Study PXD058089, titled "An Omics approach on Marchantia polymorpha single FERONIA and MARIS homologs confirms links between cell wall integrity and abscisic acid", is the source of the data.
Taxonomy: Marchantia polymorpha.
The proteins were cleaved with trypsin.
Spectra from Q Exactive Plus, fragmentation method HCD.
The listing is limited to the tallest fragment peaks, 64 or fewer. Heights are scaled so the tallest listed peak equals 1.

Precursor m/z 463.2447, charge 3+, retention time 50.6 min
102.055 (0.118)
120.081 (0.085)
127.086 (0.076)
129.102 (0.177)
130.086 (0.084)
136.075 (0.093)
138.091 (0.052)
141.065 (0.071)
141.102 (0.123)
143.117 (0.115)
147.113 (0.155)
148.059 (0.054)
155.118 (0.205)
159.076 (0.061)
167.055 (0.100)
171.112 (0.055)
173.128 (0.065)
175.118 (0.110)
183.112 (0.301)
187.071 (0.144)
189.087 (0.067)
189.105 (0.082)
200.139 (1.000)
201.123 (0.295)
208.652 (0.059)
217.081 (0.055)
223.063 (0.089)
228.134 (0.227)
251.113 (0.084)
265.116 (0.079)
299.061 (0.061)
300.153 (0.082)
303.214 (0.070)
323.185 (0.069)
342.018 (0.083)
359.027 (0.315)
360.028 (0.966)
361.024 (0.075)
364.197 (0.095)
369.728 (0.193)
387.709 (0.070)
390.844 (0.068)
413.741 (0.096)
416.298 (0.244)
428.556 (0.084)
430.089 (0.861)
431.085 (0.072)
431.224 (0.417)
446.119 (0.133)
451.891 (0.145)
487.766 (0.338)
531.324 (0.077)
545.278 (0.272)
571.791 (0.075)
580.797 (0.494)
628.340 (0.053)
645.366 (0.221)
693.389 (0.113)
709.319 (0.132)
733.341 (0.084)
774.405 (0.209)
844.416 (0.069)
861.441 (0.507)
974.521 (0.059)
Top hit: NLADLSENDIRK (0.99)
Modifications: none | Elemental formula: C57H98N18O22 | Cleavages seen: 10 of 11 | Protein's organism: Marchantia polymorpha | Stretches of unproven order: N1-L2
Peak identities: 102.055 imm. E; 129.102 y1-H2O; 130.086 y1-NH3; 147.113 y1; 159.076 int(AD-CO); 173.128 int(LS-CO); 183.112 int(LS-H2O); 187.071 int(AD); 189.087 int(SE-CO); 200.139 a2; 201.123 int(LS); 208.652 y3^2; 217.081 int(SE); 228.134 b2; 300.153 int(LAD); 303.214 y2; 323.185 y5^2; 387.709 y6^2; 416.298 y3; 431.224 y7^2; 487.766 y8^2; 531.324 y4; 545.278 y9^2; 571.791 y10-H2O^2; 580.797 y10^2; 628.340 y5-NH3; 645.366 y5; 774.405 y6; 844.416 y7-NH3; 861.441 y7; 974.521 y8